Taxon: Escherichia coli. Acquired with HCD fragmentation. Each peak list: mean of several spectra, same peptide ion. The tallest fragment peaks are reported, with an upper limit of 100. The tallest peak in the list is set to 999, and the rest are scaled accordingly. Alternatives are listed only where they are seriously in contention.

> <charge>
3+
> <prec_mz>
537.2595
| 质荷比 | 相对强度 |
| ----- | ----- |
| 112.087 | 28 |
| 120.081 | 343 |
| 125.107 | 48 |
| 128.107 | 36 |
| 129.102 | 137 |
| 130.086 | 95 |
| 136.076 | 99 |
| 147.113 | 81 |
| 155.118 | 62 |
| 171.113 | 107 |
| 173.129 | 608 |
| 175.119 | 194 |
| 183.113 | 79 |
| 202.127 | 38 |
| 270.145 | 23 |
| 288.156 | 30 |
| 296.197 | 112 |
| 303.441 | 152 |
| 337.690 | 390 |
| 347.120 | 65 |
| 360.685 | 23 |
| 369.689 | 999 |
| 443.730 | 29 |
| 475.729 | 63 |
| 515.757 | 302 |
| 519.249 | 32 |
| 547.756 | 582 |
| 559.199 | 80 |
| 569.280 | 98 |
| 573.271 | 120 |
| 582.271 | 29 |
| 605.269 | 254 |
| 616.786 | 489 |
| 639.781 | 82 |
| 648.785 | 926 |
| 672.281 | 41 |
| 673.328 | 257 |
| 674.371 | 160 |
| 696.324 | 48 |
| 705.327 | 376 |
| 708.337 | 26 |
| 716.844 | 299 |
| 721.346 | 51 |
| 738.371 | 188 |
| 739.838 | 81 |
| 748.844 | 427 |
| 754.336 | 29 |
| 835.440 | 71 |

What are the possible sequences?
LSISDGSPDPYM[+15.9949]RR - 99%

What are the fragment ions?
[(369.689, "y5(2+)"), (648.785, "y11(2+)"), (173.129, "a2"), (547.756, "y9(2+)"), (616.786, "y11-CH4SO(2+)"), (748.844, "y13(2+)"), (337.690, "y5-CH4SO(2+)"), (705.327, "y12(2+)"), (515.757, "y9-CH4SO(2+)"), (716.844, "y13-CH4SO(2+)"), (673.328, "y12-CH4SO(2+)"), (605.269, "y10(2+)"), (175.119, "y1"), (738.371, "y5"), (674.371, "y5-CH4SO"), (573.271, "y10-CH4SO(2+)"), (296.197, "b3-H2O"), (136.076, "imm(Y)"), (639.781, "y11-H2O(2+)"), (739.838, "y13-H2O(2+)"), (183.113, "b2-H2O"), (347.120, "internal SDGS"), (475.729, "y7(2+)"), (721.346, "y5-NH3"), (696.324, "y12-H2O(2+)"), (519.249, "y8(2+)"), (288.156, "internal SIS"), (443.730, "y7-CH4SO(2+)"), (112.087, "imm(R-NH3)"), (270.145, "internal SIS-H2O")]

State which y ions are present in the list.
y1, y5, y7, y8, y9, y10, y11, y12 and y13.

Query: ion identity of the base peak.
Ion: y5(2+). m/z: 369.689. Corresponds to the last 5 residues (PYMRR), charge 2+.